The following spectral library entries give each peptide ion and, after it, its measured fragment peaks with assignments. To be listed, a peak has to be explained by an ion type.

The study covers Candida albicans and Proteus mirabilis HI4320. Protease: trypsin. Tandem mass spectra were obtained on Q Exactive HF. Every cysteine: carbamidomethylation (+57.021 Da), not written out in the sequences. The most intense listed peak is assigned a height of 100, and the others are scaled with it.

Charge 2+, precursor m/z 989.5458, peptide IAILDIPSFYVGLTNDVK
120.081 34 Imm-F
129.102 12 y1-H2O
136.076 27 Imm-Y
157.133 33 a2
183.149 20 IP-CO internal
185.092 12 PS internal
185.128 86 b2
199.180 19 IL-CO internal
201.123 20 LD-CO internal
211.144 14 IP internal
215.138 11 LT internal
227.175 27 IL internal
229.120 23 LD internal
246.181 14 y2
298.212 52 b3
314.149 16 PSF-H2O internal
331.123 13 TND internal
332.160 13 PSF internal
342.202 82 ILD internal
413.239 100 AILD internal
467.229 17 FYVG internal
495.222 15 PSFY internal
498.327 12 a5
526.322 37 b5
576.296 30 y5
594.289 15 PSFYV internal
746.403 49 y7
845.468 13 y8
1008.535 16 y9
1339.687 47 y12
Confidence: 98%